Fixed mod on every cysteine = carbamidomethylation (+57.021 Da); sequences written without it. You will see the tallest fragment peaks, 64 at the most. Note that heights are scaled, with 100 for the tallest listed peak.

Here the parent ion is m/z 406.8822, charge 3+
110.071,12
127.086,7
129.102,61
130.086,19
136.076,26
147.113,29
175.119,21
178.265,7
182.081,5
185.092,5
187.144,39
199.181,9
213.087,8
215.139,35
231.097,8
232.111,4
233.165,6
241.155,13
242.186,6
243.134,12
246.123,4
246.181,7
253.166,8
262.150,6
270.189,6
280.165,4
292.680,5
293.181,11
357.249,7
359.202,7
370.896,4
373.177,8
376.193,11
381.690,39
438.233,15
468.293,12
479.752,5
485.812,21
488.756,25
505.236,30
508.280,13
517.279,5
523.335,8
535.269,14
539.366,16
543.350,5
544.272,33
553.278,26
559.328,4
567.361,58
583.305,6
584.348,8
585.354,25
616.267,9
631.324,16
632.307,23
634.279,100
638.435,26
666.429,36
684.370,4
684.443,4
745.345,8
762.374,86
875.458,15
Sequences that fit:
1. IETLKEENSR, probability 99%
Modified residues: none | Formula: C50H87N15O20 | Calculated monoisotopic mass: 1217.6252 Da | Mass error: -0.3 ppm | Intensity explained: 49% | Bonds covered: 9 of 9 | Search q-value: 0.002 | Source protein: Protein phosphatase type 2A regulatory subunit RTS3 (RTS3, P53289) | Residues: 87-96 | Protein's organism: Saccharomyces cerevisiae | Termini: one end was not made by the enzyme | Order taken from the database: none
Fragment annotation:
- 175.119: y1
- 213.087: int ET-H2O
- 215.139: a2
- 231.097: int ET
- 242.186: int LK
- 243.134: b2
- 262.150: y2
- 293.181: b5++
- 373.177: y6-NH3++
- 376.193: y3
- 381.690: y6++
- 438.233: y7++
- 479.752: y8-H2O++
- 488.756: y8++
- 505.236: y4
- 544.272: y9-H2O++
- 553.278: y9++
- 585.354: b5
- 616.267: y5-H2O
- 634.279: y5
- 745.345: y6-NH3
- 762.374: y6
- 875.458: y7

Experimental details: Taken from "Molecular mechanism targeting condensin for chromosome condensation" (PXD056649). Origin (species): Saccharomyces cerevisiae. Purified proteins crosslinked with BS3 (or EDC/NHS), resolved by SDS-PAGE, bands reduced, alkylated, digested with GluC plus trypsin or trypsin only; EASY-Spray 50 cm C18 nanoLC, Orbitrap Fusion Lumos, high/high MS and MS2 in Orbitrap. Enzymatic digestion was performed using trypsin. Note that the instrument was Orbitrap Fusion Lumos.